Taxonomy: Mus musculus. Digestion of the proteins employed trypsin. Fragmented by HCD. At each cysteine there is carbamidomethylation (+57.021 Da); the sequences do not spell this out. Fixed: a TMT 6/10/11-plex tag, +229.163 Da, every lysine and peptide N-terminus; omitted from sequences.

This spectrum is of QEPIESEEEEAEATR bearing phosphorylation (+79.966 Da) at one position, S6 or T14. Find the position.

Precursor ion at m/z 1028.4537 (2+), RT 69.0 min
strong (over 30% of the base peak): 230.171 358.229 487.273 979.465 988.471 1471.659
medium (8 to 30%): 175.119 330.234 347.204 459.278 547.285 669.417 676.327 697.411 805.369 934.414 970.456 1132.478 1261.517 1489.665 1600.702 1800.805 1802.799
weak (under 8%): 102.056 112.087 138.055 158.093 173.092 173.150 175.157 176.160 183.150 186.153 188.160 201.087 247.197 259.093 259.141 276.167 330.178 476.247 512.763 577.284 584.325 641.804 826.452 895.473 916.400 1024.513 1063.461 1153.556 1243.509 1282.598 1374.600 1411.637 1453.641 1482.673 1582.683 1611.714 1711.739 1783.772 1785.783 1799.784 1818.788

The site that agrees with y_3 at 347.204, y_5 at 547.285 and y_8 at 934.414 is S6 and not T14. Assigned site S6: QEPIES(+79.97)EEEEAEATR.

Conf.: confident, 99%
Ions assigned: {"imm(E)": 102.06, "imm(R-NH3)": 112.09, "y_1-NH3": 158.09, "AT internal": 173.09, "y_1": 175.12, "EA internal": 201.09, "whole tag": 230.17, "EE internal": 259.09, "y_2-NH3": 259.14, "y_2": 276.17, "y_3-NH3": 330.18, "a_1": 330.23, "y_3": 347.20, "b_1": 358.23, "a_2": 459.28, "y_4": 476.25, "b_2": 487.27, "y_5": 547.29, "b_3": 584.33, "a_4": 669.42, "y_6": 676.33, "b_4": 697.41, "y_7": 805.37, "b_5": 826.45, "b_6-H3PO4": 895.47, "y_8-H2O": 916.40, "y_8": 934.41, "precursor-H3PO4++": 979.47, "b_7-H3PO4": 1024.51, "y_9": 1063.46, "y_10-H3PO4": 1132.48, "b_8-H3PO4": 1153.56, "y_11-H3PO4": 1261.52, "b_9-H3PO4": 1282.60, "y_12-H3PO4": 1374.60, "b_10-H3PO4": 1411.64, "y_13-H3PO4": 1471.66, "b_11-H3PO4": 1482.67, "y_14-H3PO4": 1600.70, "b_12-H3PO4": 1611.71}